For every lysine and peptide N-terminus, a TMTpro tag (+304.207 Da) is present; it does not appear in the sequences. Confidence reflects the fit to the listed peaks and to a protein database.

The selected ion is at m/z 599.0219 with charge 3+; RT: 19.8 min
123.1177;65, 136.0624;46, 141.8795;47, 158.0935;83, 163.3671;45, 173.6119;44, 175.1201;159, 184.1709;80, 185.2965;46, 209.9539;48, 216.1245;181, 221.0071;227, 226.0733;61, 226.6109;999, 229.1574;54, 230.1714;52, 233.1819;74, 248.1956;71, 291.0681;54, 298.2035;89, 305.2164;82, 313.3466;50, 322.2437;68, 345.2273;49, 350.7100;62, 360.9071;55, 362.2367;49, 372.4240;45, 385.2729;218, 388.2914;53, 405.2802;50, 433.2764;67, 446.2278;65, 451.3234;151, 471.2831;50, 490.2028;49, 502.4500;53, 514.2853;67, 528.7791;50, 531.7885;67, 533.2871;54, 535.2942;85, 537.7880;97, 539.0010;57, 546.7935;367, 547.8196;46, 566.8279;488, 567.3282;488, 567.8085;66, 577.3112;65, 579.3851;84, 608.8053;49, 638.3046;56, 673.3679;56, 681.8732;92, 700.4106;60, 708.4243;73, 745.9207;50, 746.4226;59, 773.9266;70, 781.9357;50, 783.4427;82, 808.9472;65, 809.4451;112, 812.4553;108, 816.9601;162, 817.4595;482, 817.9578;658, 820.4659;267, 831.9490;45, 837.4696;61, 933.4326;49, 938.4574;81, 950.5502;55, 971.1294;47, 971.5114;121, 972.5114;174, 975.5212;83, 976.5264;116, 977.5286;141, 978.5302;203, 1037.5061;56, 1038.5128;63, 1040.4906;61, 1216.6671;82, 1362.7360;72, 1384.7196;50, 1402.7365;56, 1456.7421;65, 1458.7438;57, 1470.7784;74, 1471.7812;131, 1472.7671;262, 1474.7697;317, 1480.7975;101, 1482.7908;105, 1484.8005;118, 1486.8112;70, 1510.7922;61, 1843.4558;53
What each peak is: [(451.3234, "y1 +K"), (579.3851, "y2 +Q"), (708.4243, "y3 +E"), (837.4696, "y4 +E"), (950.5502, "y5 +L"), (433.2764, "b1 +Q"), (1216.6671, "b7"), (700.4106, "b3-17"), (350.7100, "b3-17^2"), (471.2831, "b5-17^2"), (405.2802, "a1"), (305.2164, "tag ion")]
Top candidate: QRQQLEEQK (high, 90%)
Mods: only the fixed ones
Chemical formula: C64[13C]14H133N19[15N]4O24
Explained intensity: 8%
Bonds covered: 6 of 8
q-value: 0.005
Protein: Voltage-dependent R-type calcium channel subunit alpha-1E (Cacna1e, Q61290)
Organism: Mus musculus
Precursor neutral mass: 1794.044 Da
Residues whose order the peaks leave open: R2-Q4

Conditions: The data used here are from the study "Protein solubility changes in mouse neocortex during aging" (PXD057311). Material from Mus musculus was analysed. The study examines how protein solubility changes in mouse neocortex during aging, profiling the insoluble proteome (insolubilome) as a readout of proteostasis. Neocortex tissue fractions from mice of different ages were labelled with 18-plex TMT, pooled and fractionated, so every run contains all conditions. Cleavage enzyme: trypsin. Precursors were fragmented using HCD; instrument: Orbitrap Exploris 480.